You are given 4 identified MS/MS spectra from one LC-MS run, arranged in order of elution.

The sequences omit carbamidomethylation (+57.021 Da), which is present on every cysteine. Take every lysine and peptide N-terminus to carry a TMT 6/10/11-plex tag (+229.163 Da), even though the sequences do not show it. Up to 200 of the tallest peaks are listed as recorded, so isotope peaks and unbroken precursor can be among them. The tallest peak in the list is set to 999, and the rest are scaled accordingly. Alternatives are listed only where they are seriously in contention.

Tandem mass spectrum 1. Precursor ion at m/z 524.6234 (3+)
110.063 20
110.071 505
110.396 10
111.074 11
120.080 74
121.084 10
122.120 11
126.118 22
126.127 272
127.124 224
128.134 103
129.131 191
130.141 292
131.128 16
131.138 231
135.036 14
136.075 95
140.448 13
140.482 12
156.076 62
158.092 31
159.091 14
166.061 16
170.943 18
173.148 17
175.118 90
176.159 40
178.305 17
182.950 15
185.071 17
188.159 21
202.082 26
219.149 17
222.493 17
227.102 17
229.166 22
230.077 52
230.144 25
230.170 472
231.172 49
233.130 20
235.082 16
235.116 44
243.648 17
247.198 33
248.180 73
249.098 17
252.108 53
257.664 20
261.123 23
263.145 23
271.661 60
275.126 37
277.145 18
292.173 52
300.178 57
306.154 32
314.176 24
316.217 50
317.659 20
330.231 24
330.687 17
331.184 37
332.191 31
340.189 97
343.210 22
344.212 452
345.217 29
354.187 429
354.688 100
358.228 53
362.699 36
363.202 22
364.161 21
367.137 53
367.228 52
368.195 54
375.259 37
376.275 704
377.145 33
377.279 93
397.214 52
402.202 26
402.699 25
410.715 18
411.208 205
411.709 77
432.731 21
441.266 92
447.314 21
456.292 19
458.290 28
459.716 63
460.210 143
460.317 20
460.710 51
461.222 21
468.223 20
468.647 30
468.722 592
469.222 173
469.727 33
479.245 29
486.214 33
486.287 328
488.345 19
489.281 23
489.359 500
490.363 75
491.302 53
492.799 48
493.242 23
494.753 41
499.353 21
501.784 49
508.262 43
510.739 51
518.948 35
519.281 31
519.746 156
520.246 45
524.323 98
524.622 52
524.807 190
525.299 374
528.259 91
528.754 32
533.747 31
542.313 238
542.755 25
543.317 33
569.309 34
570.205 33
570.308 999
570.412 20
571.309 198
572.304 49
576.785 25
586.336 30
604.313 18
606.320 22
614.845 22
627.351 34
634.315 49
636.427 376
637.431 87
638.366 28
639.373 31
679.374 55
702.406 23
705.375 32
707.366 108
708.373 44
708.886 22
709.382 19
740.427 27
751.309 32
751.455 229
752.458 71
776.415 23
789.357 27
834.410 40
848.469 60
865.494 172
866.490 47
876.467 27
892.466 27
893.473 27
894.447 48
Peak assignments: 110.071 [imm H], 111.074 [imm H isotope], 120.080 [imm F], 121.084 [imm F isotope], 126.118 [reporter], 126.127 [reporter], 127.124 [reporter], 128.134 [reporter], 129.131 [reporter], 130.141 [reporter], 131.138 [reporter], 202.082 [ND-CO internal], 227.102 [PE internal], 230.077 [ND internal], 230.170 [intact tag], 231.172 [intact tag isotope], 252.108 [HN internal], 316.217 [a1+], 344.212 [b1+], 345.217 [b1+ isotope], 354.187 [b4++], 354.688 [b4++ isotope], 364.161 [PEH internal], 367.137 [HND internal], 367.228 [y4-H2O++], 376.275 [y1+], 377.145 [NDF internal], 377.279 [y1+ isotope], 402.202 [b5-H2O++], 402.699 [b5-H2O++ isotope], 411.208 [b5++], 411.709 [b5++ isotope], 441.266 [b2+], 459.716 [b6-H2O++], 460.210 [b6-NH3++], 460.710 [b6-NH3++ isotope], 468.722 [b6++], 469.222 [b6++ isotope], 469.727 [b6++ 2nd isotope], 489.359 [y2+], 490.363 [y2+ isotope], 501.784 [y6++], 518.948 [precursor-NH3+++], 519.281 [precursor-NH3+++ isotope], 524.622 [precursor+++], 533.747 [b7-NH3++], 542.313 [a3+], 543.317 [a3+ isotope], 570.308 [b3+], 571.309 [b3+ isotope], 606.320 [y8-NH3++], 636.427 [y3+], 637.431 [y3+ isotope], 679.374 [a4+], 707.366 [b4+], 708.373 [b4+ isotope], 709.382 [b4+ 2nd isotope], 751.455 [y4+], 752.458 [y4+ isotope], 848.469 [y5-NH3+], 865.494 [y5+], 866.490 [y5+ isotope]
Putative IDs:
1) NPEHNDFLK (prob. 0.99)

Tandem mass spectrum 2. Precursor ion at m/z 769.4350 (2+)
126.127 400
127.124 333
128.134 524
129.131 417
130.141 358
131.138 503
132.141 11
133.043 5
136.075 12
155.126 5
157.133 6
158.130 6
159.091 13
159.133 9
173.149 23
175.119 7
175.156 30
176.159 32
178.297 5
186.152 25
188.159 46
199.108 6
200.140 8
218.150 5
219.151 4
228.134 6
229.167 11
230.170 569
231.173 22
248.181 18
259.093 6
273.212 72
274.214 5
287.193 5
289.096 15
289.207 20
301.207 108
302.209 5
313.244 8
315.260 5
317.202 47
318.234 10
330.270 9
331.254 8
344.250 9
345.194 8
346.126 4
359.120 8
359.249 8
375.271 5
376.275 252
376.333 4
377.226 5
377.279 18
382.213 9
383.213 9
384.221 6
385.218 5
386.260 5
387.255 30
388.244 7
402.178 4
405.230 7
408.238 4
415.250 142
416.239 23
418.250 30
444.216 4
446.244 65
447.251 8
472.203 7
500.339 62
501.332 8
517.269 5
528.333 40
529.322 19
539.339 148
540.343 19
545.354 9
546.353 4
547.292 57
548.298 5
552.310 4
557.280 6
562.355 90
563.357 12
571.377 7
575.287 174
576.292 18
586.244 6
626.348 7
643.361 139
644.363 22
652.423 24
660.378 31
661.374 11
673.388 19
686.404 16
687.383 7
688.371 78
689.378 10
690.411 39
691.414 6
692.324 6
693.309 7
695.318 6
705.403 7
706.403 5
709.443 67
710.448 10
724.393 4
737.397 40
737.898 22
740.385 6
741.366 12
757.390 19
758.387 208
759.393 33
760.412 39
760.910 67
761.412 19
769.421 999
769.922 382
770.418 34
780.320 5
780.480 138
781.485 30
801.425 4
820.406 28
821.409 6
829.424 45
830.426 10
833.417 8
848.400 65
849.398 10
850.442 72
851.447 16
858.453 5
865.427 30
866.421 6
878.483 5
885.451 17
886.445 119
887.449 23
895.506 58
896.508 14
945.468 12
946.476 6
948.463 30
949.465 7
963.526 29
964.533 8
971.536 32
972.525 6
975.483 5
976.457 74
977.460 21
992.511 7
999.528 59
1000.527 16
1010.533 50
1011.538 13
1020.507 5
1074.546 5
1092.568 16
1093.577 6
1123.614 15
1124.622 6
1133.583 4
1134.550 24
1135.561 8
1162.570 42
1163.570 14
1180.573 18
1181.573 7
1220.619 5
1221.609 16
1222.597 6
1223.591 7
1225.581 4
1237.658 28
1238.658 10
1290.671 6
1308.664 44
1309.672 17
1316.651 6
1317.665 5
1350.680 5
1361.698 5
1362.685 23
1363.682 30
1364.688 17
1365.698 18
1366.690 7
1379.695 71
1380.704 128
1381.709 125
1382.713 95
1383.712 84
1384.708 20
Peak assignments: 126.127 [reporter], 127.124 [reporter], 128.134 [reporter], 129.131 [reporter], 130.141 [reporter], 131.138 [reporter], 132.141 [reporter isotope], 136.075 [imm Y], 200.140 [NI-CO internal], 228.134 [NI internal], 230.170 [intact tag], 231.173 [intact tag isotope], 273.212 [a1+], 274.214 [a1+ isotope], 301.207 [b1+], 302.209 [b1+ isotope], 359.120 [DDAG internal], 359.249 [y1-NH3+], 376.275 [y1+], 377.279 [y1+ isotope], 387.255 [a2+], 415.250 [b2+], 500.339 [a3+], 528.333 [b3+], 539.339 [y2+], 540.343 [y2+ isotope], 643.361 [b4+], 644.363 [b4+ isotope], 652.423 [y3+], 709.443 [y4+], 710.448 [y4+ isotope], 741.366 [b5-NH3+], 758.387 [b5+], 759.393 [b5+ isotope], 780.480 [y5+], 781.485 [y5+ isotope], 801.425 [a6+], 829.424 [b6+], 830.426 [b6+ isotope], 858.453 [a7+], 878.483 [y6-NH3+], 886.445 [b7+], 887.449 [b7+ isotope], 895.506 [y6+], 896.508 [y6+ isotope], 971.536 [a8+], 999.528 [b8+], 1000.527 [b8+ isotope], 1010.533 [y7+], 1011.538 [y7+ isotope], 1123.614 [y8+], 1124.622 [y8+ isotope], 1237.658 [y9+], 1238.658 [y9+ isotope]
Putative IDs:
1) ANIDDAGIYK (prob. 0.99)

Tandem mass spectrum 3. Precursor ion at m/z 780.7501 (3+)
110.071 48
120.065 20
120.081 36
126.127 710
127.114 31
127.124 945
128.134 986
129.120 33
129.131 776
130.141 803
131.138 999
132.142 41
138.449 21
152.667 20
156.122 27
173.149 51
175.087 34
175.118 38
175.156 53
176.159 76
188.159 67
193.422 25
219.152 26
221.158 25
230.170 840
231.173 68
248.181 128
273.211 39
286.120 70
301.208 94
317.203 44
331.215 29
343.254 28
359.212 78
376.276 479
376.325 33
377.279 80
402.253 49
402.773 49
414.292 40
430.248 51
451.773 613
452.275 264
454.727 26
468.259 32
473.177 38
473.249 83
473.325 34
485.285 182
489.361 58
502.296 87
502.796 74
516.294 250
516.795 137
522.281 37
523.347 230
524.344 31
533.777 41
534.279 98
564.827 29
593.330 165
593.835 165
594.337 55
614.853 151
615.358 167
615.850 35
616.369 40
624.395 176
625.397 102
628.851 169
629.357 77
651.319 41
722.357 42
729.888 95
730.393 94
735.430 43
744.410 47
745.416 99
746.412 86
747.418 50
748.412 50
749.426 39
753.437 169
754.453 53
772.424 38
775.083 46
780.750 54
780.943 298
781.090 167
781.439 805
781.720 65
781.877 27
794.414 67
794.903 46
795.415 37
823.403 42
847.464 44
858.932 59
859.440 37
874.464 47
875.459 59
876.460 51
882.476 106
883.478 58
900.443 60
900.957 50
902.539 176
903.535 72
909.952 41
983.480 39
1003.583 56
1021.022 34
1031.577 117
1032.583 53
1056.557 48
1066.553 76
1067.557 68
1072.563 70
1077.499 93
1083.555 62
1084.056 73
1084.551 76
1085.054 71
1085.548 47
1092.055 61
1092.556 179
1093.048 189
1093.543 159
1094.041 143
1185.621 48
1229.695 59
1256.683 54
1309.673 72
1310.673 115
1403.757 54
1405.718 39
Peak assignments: 120.081 [imm F], 126.127 [reporter], 127.124 [reporter], 128.134 [reporter], 129.131 [reporter], 130.141 [reporter], 131.138 [reporter], 132.142 [reporter isotope], 230.170 [intact tag], 231.173 [intact tag isotope], 273.211 [a1+], 301.208 [b1+], 376.276 [y1+], 377.279 [y1+ isotope], 402.253 [a2+], 430.248 [b2+], 451.773 [b4++], 452.275 [b4++ isotope], 516.294 [b5++], 516.795 [b5++ isotope], 523.347 [y2+], 533.777 [y6-H2O++], 564.827 [b6++], 593.330 [b7++], 593.835 [b7++ isotope], 594.337 [b7++ 2nd isotope], 624.395 [y3+], 625.397 [y3+ isotope], 628.851 [b8++], 629.357 [b8++ isotope], 729.888 [b9++], 730.393 [b9++ isotope], 735.430 [y4-H2O+], 753.437 [y4+], 775.083 [precursor-NH3+++], 780.750 [precursor+++], 794.414 [b10++], 858.932 [b11++], 859.440 [b11++ isotope], 882.476 [y5+], 883.478 [y5+ isotope], 900.443 [b12-H2O++], 902.539 [b4+], 903.535 [b4+ isotope], 1003.583 [a5+], 1031.577 [b5+], 1032.583 [b5+ isotope], 1066.553 [y6-H2O+], 1067.557 [y6-H2O+ isotope], 1256.683 [b8+], 1309.673 [y9+], 1310.673 [y9+ isotope]
Putative IDs:
1) AEKDEPGAW[+15.9949]EETFK (prob. 0.90)

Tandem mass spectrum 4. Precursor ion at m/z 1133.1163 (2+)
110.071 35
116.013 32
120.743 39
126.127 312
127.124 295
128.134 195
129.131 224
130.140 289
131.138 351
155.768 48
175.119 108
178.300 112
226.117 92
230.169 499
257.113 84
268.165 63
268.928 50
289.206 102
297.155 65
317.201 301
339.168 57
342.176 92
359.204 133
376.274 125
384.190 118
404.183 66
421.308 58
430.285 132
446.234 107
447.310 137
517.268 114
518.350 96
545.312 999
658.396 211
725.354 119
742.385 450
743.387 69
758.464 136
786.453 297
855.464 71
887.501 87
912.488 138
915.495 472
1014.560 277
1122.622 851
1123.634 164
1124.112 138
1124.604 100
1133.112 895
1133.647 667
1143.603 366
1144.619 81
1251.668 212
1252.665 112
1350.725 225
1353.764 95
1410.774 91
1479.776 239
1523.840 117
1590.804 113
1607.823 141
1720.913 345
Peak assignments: 126.127 [reporter], 127.124 [reporter], 128.134 [reporter], 129.131 [reporter], 130.140 [reporter], 131.138 [reporter], 175.119 [y1+], 226.117 [PQ internal], 230.169 [intact tag], 268.165 [PLG internal], 289.206 [a1+], 297.155 [PQA internal], 317.201 [b1+], 342.176 [y3-NH3+], 359.204 [y3+], 430.285 [b2+], 446.234 [y4+], 517.268 [y5+], 545.312 [b3+], 658.396 [b4+], 725.354 [y7-NH3+], 742.385 [y7+], 743.387 [y7+ isotope], 786.453 [b5+], 855.464 [y8+], 887.501 [a6+], 912.488 [y9+], 915.495 [b6+], 1014.560 [b7+], 1122.622 [y11+], 1123.634 [y11+ isotope], 1124.112 [precursor-H2O++], 1124.604 [precursor-H2O++ isotope], 1133.112 [precursor++], 1143.603 [b8+], 1251.668 [y12+], 1252.665 [y12+ isotope], 1350.725 [y13+], 1410.774 [b11+], 1479.776 [y14+], 1523.840 [b12+], 1590.804 [y15-NH3+], 1607.823 [y15+], 1720.913 [y16+]
Putative IDs:
1) SLDLQEVEPLGLPQASPSR (prob. 0.99)

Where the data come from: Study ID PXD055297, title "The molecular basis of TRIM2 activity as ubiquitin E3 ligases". Organisms in this study: Homo sapiens and Mus musculus. Experimental condition: method: TMT isobaric labelling, high pH reversed-phase fractionation, nanoLC-MS/MS DDA; fraction: fraction 10. Enzyme: trypsin. The data were collected using HCD fragmentation.